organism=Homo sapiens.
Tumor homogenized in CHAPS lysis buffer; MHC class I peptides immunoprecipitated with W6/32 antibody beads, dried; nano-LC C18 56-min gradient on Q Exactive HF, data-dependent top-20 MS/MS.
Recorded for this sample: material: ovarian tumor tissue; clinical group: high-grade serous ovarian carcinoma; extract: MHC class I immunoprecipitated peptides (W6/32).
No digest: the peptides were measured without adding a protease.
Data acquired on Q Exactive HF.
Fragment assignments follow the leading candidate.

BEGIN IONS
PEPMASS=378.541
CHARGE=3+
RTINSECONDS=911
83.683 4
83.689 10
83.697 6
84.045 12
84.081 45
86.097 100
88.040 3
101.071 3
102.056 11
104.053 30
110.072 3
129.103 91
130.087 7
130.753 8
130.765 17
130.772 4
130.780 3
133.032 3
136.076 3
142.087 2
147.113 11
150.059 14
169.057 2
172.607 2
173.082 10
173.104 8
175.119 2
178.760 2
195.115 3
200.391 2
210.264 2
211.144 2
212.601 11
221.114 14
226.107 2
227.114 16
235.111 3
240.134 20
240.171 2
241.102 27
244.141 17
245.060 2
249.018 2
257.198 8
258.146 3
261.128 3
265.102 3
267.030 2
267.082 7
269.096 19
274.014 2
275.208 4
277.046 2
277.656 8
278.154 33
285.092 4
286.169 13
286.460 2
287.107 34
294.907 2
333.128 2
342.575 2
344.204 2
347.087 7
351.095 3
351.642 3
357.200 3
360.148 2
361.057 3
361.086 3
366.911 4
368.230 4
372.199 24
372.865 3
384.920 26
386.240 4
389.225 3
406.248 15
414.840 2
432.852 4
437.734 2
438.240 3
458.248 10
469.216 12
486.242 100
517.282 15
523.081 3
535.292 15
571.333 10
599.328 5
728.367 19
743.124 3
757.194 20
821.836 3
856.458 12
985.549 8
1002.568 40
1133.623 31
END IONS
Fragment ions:
  84.045 imm(E-H2O)
  84.081 imm(K-NH3)
  86.097 imm(L/I)
  101.071 imm(Q)
  102.056 imm(E)
  104.053 imm(M)
  150.059 y1
  195.115 y3-NH3^2
  227.114 b2-NH3
  235.111 b4-NH3^2
  244.141 b2
  261.128 y2-NH3
  278.154 y2
  344.204 a3
  368.230 int EKK-H2O
  372.199 b3
  372.865 precursor-NH3^3
  386.240 int EKK
  389.225 y3-NH3
  406.248 y3
  458.248 a4
  469.216 b4-NH3
  486.242 b4
  517.282 y4-H2O
  535.292 y4
  571.333 a5
  599.328 b5
  728.367 b6
  856.458 b7
Likeliest peptide: SRQNIEKKM, 99%
Calculated mass: 1132.6023 Da
Explained intensity: 48%
Backbone bonds with an ion: 7 of 8
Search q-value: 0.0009
Protein: Caveolae-associated protein 2 (CAVIN2, O95810)
Position in protein: 247-255
Taxon: Homo sapiens